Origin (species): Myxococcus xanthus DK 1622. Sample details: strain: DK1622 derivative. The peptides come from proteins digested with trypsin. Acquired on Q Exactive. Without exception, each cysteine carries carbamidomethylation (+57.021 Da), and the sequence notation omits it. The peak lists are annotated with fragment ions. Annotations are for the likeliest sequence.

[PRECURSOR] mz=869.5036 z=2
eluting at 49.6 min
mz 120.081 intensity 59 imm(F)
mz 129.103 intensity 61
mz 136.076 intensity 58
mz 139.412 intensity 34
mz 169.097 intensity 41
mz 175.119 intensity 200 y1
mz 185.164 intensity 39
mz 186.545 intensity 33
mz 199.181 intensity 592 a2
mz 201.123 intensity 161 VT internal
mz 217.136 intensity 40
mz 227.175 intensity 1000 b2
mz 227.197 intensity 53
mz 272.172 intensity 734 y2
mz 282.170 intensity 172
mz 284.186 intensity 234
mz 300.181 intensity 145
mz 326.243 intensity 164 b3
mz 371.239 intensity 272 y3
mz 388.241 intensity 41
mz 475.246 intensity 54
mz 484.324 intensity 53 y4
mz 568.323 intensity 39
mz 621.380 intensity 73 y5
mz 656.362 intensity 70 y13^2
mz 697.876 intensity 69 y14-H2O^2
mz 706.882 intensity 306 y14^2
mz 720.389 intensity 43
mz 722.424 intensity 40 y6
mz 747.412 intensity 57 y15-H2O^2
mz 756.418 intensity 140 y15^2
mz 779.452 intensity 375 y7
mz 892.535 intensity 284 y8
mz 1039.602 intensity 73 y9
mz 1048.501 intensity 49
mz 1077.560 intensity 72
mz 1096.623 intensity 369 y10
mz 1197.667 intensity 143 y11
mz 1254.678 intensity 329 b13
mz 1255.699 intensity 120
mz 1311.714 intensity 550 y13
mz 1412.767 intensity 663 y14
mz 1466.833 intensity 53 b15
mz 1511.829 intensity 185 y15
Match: LLVTGGTGFLGTHLVPR (99%)
Molecular formula: C80H132N22O21
Bonds covered: 14 of 16
Protein match: NAD dependent epimerase/dehydratase family protein (MXAN_1527, Q1DC44)
Taxon: Myxococcus xanthus